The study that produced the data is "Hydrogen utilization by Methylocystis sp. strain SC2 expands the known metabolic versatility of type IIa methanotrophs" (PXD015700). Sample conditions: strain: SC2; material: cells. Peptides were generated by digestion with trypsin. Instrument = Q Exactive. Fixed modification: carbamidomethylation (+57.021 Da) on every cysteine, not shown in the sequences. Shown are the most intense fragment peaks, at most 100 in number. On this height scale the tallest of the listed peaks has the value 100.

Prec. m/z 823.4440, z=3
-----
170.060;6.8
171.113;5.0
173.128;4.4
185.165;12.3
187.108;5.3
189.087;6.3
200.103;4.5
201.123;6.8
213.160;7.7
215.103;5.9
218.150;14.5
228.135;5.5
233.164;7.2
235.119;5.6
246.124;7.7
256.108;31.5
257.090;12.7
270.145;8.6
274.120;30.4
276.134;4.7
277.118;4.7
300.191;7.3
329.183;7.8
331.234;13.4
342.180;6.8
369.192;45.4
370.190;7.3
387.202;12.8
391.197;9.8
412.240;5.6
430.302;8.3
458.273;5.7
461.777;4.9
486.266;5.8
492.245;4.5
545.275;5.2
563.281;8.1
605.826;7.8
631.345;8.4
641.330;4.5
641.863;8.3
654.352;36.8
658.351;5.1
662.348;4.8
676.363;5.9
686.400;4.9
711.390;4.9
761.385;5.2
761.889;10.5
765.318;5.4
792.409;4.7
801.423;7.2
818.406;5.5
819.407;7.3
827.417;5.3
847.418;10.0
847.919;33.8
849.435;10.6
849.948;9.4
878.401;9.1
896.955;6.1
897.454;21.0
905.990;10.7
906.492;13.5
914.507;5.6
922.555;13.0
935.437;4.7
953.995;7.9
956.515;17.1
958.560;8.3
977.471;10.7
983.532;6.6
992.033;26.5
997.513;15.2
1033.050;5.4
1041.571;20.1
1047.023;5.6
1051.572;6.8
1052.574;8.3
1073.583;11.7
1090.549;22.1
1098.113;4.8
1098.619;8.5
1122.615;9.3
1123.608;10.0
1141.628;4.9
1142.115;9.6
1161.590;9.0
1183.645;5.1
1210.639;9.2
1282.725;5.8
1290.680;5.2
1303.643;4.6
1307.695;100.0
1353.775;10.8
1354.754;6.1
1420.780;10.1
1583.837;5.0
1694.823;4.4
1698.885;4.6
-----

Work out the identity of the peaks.
218.150 is y2 +AK, 331.234 is y3 +L, 430.302 is y4 +V, 958.560 is y9, 1073.583 is y10 +D, 1210.639 is y11 +H, 605.826 is y11++, 1307.695 is y12 +P, 654.352 is y12++, 1420.780 is y13 +L, 1583.837 is y14 +Y, 905.990 is y16++ +LN, 956.515 is y17++ +T, 992.033 is y18++ +A, 1041.571 is y19++ +V, 1098.113 is y20++ +I, 1141.628 is y21++ +S, 274.120 is b2 +WS, 387.202 is b3 +I, 486.266 is b4 +V, 658.351 is b6 +AT, 201.123 is y2-NH3, 1290.680 is y12-NH3, 1033.050 is y19-NH3++, 256.108 is b2-H2O, 369.192 is b3-H2O, 847.418 is b15-NH3++, 897.454 is b16-H2O++, 246.124 is a2, 458.273 is a4, 171.113 is int(VA), 185.165 is int(IV-CO), 213.160 is int(IV), 228.135 is int(LN), 235.119 is int(PH), 300.191 is int(SIV), 329.183 is int(TLN), 391.197 is int(LNY), 492.245 is int(TLNY), 906.492 is y16++ M+1, 1098.619 is y20++ M+1

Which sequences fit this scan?
1. WSIVATLNYLPHDAETNIVLAK (99%)

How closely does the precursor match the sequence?
Calc. m/z 823.4443, error -0.4 ppm.

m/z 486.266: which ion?
That peak, m/z 486.266, is b4: the first 4 residues (WSIV), charge 1+.

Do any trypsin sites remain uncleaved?
It has none.

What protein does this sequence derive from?
Cobaltochelatase subunit CobS (cobS, A0A3G8M6G6, Methylocystis rosea), residues 214 to 235.